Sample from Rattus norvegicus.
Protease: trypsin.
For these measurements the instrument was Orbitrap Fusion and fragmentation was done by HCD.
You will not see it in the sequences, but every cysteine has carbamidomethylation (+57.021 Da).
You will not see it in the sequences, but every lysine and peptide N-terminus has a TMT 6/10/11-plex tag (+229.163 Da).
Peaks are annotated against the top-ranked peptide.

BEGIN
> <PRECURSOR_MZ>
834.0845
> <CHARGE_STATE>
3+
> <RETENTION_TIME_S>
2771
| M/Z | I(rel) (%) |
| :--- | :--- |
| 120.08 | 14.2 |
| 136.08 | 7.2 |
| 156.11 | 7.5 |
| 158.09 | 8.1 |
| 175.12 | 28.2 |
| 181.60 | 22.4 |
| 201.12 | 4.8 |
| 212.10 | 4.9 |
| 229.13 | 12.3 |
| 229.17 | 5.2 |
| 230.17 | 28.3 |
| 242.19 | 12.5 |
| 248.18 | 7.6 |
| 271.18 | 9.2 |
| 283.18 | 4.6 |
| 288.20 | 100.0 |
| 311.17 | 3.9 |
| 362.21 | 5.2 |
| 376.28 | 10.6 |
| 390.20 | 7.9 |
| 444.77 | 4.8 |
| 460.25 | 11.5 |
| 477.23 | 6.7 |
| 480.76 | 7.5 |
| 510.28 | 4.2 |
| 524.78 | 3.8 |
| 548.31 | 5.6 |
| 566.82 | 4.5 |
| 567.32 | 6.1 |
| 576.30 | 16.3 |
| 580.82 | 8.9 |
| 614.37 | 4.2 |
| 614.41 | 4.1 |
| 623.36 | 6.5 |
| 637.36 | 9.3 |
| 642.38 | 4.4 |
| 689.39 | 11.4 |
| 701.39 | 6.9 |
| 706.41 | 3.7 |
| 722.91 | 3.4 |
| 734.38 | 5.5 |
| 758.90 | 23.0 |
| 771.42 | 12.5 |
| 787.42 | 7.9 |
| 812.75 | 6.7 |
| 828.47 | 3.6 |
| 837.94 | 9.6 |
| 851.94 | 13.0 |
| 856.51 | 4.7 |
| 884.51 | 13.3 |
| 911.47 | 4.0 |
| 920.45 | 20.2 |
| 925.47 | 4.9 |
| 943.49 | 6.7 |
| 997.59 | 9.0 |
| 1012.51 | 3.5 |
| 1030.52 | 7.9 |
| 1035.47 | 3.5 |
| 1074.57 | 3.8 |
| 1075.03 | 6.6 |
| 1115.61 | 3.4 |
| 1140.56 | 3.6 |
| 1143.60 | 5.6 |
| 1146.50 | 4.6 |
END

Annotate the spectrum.
mz,ion
120.08,imm(F)
158.09,y1-NH3
175.12,y1
201.12,internal SL
230.17,tag ion
271.18,y2-NH3
288.20,y2
362.21,a1
390.20,b1
477.23,b2
480.76,b6²⁺
548.31,a3
576.30,b3
580.82,b8²⁺
637.36,b9²⁺
689.39,b4
701.39,b10²⁺
734.38,y6-CH4SO
758.90,b11²⁺
787.42,b12²⁺
812.75,precursor-CH4SO³⁺
828.47,b5-NH3
851.94,b13²⁺
920.45,y8-CH4SO
925.47,b14²⁺
943.49,b6-NH3
1012.51,y17²⁺
1030.52,b7-NH3
1035.47,y9-CH4SO
1143.60,b8-NH3

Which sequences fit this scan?
CSVIRDSLLQDGEFTM(ox)DLR, near certain

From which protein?
Profilin-1 (Pfn1, P62963), residues 71 to 89.

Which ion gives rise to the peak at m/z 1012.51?
Peak m/z 1012.51 -> y17²⁺: the last 17 residues (VIRDSLLQDGEFTMDLR), charge 2+.